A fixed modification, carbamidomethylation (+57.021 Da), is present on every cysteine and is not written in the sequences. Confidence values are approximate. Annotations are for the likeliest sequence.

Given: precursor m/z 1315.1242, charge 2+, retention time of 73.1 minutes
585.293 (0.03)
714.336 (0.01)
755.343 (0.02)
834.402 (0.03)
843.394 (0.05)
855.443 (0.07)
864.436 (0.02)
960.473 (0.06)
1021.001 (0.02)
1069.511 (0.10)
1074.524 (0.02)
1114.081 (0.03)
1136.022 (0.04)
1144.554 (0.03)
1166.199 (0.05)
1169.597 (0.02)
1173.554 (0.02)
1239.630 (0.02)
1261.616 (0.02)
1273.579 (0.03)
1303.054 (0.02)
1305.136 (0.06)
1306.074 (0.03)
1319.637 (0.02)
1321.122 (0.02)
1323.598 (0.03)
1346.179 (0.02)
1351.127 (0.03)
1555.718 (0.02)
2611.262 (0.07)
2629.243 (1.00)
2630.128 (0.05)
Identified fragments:
1069.511	y9
1555.718	y14
585.293	b6
714.336	b7 +E
960.473	b9 +FV
1074.524	b10 +N
843.394	b8-H2O
Putative peptide: NATNIAEFVNANSDVPYDSTYVPK
How sure: possible

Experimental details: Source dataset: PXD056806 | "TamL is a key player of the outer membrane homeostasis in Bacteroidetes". Taxon: Flavobacterium johnsoniae. The sample: medium: CYE medium. Proteolytic enzyme: trypsin. Source instrument: timsTOF Pro.